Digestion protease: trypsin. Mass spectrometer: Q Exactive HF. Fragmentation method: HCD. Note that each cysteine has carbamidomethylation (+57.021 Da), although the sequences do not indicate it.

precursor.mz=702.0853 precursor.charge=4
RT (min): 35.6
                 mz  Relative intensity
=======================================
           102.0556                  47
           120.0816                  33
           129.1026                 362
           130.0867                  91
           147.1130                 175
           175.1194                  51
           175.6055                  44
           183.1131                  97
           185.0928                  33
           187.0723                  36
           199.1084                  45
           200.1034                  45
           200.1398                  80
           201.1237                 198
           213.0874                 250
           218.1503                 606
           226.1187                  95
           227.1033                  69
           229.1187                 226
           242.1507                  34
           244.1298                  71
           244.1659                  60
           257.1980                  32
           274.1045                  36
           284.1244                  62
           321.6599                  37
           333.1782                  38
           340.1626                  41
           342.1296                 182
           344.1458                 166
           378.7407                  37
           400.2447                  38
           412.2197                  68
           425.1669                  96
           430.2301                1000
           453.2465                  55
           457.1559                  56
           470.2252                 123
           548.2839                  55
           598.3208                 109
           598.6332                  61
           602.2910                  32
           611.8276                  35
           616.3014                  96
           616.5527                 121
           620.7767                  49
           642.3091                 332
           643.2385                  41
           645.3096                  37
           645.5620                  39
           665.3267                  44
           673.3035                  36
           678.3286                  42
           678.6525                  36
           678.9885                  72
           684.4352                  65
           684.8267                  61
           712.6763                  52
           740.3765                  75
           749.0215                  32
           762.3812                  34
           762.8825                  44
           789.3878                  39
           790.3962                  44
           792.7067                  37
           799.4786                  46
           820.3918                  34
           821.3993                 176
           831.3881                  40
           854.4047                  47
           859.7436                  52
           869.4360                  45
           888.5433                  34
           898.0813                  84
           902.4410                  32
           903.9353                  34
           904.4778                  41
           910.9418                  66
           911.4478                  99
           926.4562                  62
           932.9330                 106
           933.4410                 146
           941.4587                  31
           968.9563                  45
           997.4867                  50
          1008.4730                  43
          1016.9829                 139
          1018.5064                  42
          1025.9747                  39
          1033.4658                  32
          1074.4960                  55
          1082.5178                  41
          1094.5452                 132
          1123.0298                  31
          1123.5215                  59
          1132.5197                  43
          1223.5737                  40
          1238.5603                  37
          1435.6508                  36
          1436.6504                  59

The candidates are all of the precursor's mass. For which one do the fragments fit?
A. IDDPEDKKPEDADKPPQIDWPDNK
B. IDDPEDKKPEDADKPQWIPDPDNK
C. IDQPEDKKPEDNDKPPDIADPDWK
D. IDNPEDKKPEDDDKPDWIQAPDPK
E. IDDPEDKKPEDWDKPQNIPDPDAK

IDDPEDKKPEDWDKPQNIPDPDAK, option E. Per candidate, the matched b and y ions number 9 for A, 9 for B, 5 for C, 11 for D and 22 for E.

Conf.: 99%
Assigned peaks: 102.0556 = immonium E, 129.1026 = y1-H2O, 130.0867 = y1-NH3, 147.1130 = y1, 185.0928 = int DP-CO, 187.0723 = int DA, 199.1084 = int PE-CO, 200.1398 = y2-H2O, 201.1237 = a2, 213.0874 = int DP, 218.1503 = y2, 226.1187 = int PQ, 227.1033 = int PE, 229.1187 = b2, 244.1298 = int DK, 257.1980 = int KK, 284.1244 = int PDA, 321.6599 = y6 2+, 333.1782 = y3, 340.1626 = int PQN, 342.1296 = int DPE, 344.1458 = b3, 412.2197 = y4-H2O, 425.1669 = int PDPD, 430.2301 = y4, 453.2465 = int PQNI, 457.1559 = int DDPE, 470.2252 = int PEDK, 598.3208 = int PEDKK, 611.8276 = y11 2+, 616.3014 = y21 4+, 616.5527 = y21 4+ isotope, 642.3091 = y6, 643.2385 = int PEDWD, 665.3267 = int PQNIPD, 762.3812 = y13 2+, 762.8825 = y13 2+ isotope, 792.7067 = b20 3+, 821.3993 = y21 3+, 859.7436 = y22 3+, 869.4360 = y8, 898.0813 = y23 3+, 932.9330 = y16 2+, 933.4410 = y16 2+ isotope, 941.4587 = b8, 968.9563 = b16 2+, 997.4867 = y9, 1025.9747 = b17 2+, 1082.5178 = b18 2+, 1094.5452 = y10